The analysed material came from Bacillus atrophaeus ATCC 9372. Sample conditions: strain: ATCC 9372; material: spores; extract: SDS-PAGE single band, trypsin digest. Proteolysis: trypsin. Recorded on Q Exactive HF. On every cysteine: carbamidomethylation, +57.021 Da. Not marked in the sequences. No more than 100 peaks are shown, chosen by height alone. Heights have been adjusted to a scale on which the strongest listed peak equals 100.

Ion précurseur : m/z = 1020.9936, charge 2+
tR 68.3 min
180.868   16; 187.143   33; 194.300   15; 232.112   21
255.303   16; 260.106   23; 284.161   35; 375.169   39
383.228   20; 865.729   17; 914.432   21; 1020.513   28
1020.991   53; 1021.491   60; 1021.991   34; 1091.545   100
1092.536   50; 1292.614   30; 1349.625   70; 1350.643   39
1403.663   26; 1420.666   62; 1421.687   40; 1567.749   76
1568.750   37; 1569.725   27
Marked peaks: 187.143 -> a2; 232.112 -> int CV-CO; 260.106 -> int CV; 375.169 -> b3; 1020.991 -> prec(2+); 1021.491 -> prec(2+) 13C; 1021.991 -> prec(2+) 13C2; 1091.545 -> y9; 1292.614 -> y11; 1349.625 -> y12; 1403.663 -> y13-NH3; 1420.666 -> y13; 1567.749 -> y14; 1568.750 -> y14 13C
Call: TICVFAGSNPGVNEEYKR
Certainty: 90%
PTMs: only the fixed ones | Theoretical neutral mass: 2039.9735 Da | Bonds covered: 6 of 17 | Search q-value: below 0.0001 | Species: Bacillus atrophaeus | Precursor neutral mass: 2039.973 Da